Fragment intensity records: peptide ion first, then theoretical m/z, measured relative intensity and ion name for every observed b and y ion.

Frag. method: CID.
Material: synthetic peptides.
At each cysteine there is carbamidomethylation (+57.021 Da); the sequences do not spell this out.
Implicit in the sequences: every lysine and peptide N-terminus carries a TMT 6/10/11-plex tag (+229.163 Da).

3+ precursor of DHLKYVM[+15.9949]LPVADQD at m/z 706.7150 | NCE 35
- 1003.477 (10) [y9+]
- 929.021 (500) [b12++]
- 904.408 (40) [y8+]
- 887.474 (40) [y13++]
- 871.507 (490) [b11++]
- 835.989 (779) [b10++]
- 786.455 (50) [b9++]
- 757.373 (60) [y7+]
- 737.928 (999) [b8++]
- 681.386 (430) [b7++]
- 644.289 (280) [y6+]
- 607.869 (320) [b6++]
- 595.340 (20) [b3+]
- 558.334 (240) [b5++]
- 547.236 (10) [y5+]
- 482.256 (20) [b2+]
- 476.803 (90) [b4++]
- 448.167 (40) [y4+]
- 377.130 (30) [y3+]
- 345.197 (40) [b1+]
- 262.103 (30) [y2+]

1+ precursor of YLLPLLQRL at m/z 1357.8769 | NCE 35
- 1226.782 (759) [b8+]
- 1070.681 (360) [b7+]
- 965.651 (70) [y8+]
- 942.623 (430) [b6+]
- 852.567 (100) [y7+]
- 829.539 (440) [b5+]
- 739.482 (150) [y6+]
- 716.454 (90) [b4+]
- 642.430 (10) [y5+]
- 619.402 (999) [b3+]
- 529.346 (20) [y4+]
- 506.318 (480) [b2+]
- 416.262 (10) [y3+]
- 393.234 (100) [b1+]

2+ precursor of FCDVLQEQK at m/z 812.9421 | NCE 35
- 1249.608 (320) [b8+]
- 1248.646 (80) [y8+]
- 1121.550 (120) [b7+]
- 1088.615 (70) [y7+]
- 992.507 (110) [b6+]
- 973.588 (569) [y6+]
- 874.520 (220) [y5+]
- 864.449 (150) [b5+]
- 761.435 (250) [y4+]
- 751.365 (200) [b4+]
- 652.296 (999) [b3+]
- 633.377 (220) [y3+]
- 537.269 (70) [b2+]
- 504.334 (340) [y2+]
- 487.298 (90) [y6++]
- 377.239 (210) [b1+]
- 376.276 (240) [y1+]

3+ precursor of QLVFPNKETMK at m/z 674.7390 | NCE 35
- 1452.828 (30) [y8+]
- 1305.760 (90) [y7+]
- 1208.707 (20) [y6+]
- 1094.664 (10) [y5+]
- 928.545 (30) [b6+]
- 832.994 (849) [y10++]
- 823.971 (90) [b10++]
- 814.502 (20) [b5+]
- 776.452 (539) [y9++]
- 758.450 (120) [b9++]
- 737.406 (140) [y4+]
- 726.918 (949) [y8++]
- 717.450 (380) [b4+]
- 707.927 (310) [b8++]
- 653.384 (999) [y7++]
- 643.405 (170) [b7++]
- 608.364 (240) [y3+]
- 604.857 (50) [y6++]
- 570.381 (500) [b3+]
- 547.836 (60) [y5++]
- 507.316 (90) [y2+]
- 471.313 (390) [b2+]
- 376.276 (160) [y1+]
- 358.229 (390) [b1+]

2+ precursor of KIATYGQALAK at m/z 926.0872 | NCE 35
- 1475.899 (615) [b10+]
- 1404.861 (384) [b9+]
- 1291.777 (384) [b8+]
- 1264.746 (615) [y10+]
- 1220.740 (307) [b7+]
- 1151.662 (615) [y9+]
- 1092.682 (77) [b6+]
- 1080.625 (307) [y8+]
- 1035.660 (307) [b5+]
- 979.577 (384) [y7+]
- 872.597 (384) [b4+]
- 816.514 (615) [y6+]
- 771.549 (384) [b3+]
- 759.493 (77) [y5+]
- 738.453 (307) [b10++]
- 702.934 (307) [b9++]
- 700.512 (461) [b2+]
- 646.392 (307) [b8++]
- 632.877 (154) [y10++]
- 631.434 (307) [y4+]
- 610.874 (230) [b7++]
- 587.428 (768) [b1+]
- 560.397 (307) [y3+]
- 447.313 (384) [y2+]
- 376.276 (999) [y1+]

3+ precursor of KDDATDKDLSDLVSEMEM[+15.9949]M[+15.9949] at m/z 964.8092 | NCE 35
- 1788.827 (22) [y13+]
- 1364.187 (65) [b18++]
- 1316.542 (65) [y11+]
- 1290.670 (652) [b17++]
- 1226.148 (434) [b16++]
- 1203.458 (43) [y10+]
- 1160.628 (500) [b15++]
- 1153.500 (22) [y18++]
- 1116.426 (22) [y9+]
- 1104.594 (130) [b6+]
- 1096.107 (87) [b14++]
- 1095.986 (109) [y17++]
- 1052.591 (999) [b13++]
- 1038.473 (43) [y16++]
- 1003.056 (130) [b12++]
- 1002.954 (261) [y15++]
- 1001.399 (65) [y8+]
- 946.514 (956) [b11++]
- 894.917 (65) [y13++]
- 889.001 (109) [b10++]
- 888.519 (326) [b4+]
- 845.485 (152) [b9++]
- 817.482 (326) [b3+]
- 789.246 (760) [y6+]
- 731.429 (87) [b7++]
- 702.214 (152) [y5+]
- 587.428 (43) [b1+]
- 573.172 (65) [y4+]
- 552.800 (239) [b6++]
- 442.131 (22) [y3+]
- 409.245 (195) [b3++]
- 313.089 (43) [y2+]

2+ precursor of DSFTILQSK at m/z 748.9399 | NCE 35
- 1152.683 (549) [y8+]
- 1121.604 (140) [b8+]
- 1065.651 (200) [y7+]
- 1034.572 (390) [b7+]
- 918.582 (450) [y6+]
- 906.513 (579) [b6+]
- 817.534 (380) [y5+]
- 793.429 (629) [b5+]
- 704.450 (999) [y4+]
- 680.345 (519) [b4+]
- 591.366 (549) [y3+]
- 579.298 (310) [b3+]
- 533.329 (20) [y7++]
- 463.308 (579) [y2+]
- 459.795 (50) [y6++]
- 432.229 (220) [b2+]
- 376.276 (320) [y1+]
- 345.197 (509) [b1+]